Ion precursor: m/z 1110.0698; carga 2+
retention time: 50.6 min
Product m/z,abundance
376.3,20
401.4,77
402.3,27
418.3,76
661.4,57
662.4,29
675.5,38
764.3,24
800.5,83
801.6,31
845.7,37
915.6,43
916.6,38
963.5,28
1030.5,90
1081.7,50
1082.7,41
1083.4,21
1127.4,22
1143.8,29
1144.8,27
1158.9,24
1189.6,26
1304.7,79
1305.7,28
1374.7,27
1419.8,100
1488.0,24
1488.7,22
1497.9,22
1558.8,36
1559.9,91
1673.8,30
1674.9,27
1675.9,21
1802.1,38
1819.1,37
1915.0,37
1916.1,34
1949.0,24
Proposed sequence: [iTRAQ8plex]-IQDALC[Carbamidomethyl]ALDDSQALEPR [very strong, 98%]
Formula: C86[13C]7H155N26[15N]O33S | Precursor mass error: +2.0 ppm | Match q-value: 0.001 | Precursor neutral mass: 2218.125 Da | Order taken from the database: A4-L5, C6-A7, S11-L14, E15-R17
Fragment assignments:
  401.4 y3
  800.5 y7
  915.6 y8
  1030.5 y9
  1143.8 y10
  1374.7 y12
  1558.8 y14
  1673.8 y15
  1802.1 y16
  418.3 b1
  661.4 b3
  845.7 b5
  1189.6 b8
  1304.7 b9
  1419.8 b10
  1819.1 b14
  1488.7 b11-H2O
  402.3 y3 M+1
  662.4 b3 M+1
  801.6 y7 M+1
  1305.7 b9 M+1
  1674.9 y15 M+1

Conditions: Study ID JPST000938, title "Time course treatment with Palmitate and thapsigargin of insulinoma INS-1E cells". Taxonomy: Rattus rattus. Sample conditions: material: INS-1E insulinoma cells; strain: INS-1E. Enzyme: trypsin. Instrument: LTQ Orbitrap Velos; fragmentation: CID. Fragment masses are of low resolution, good to about 0.5 m/z.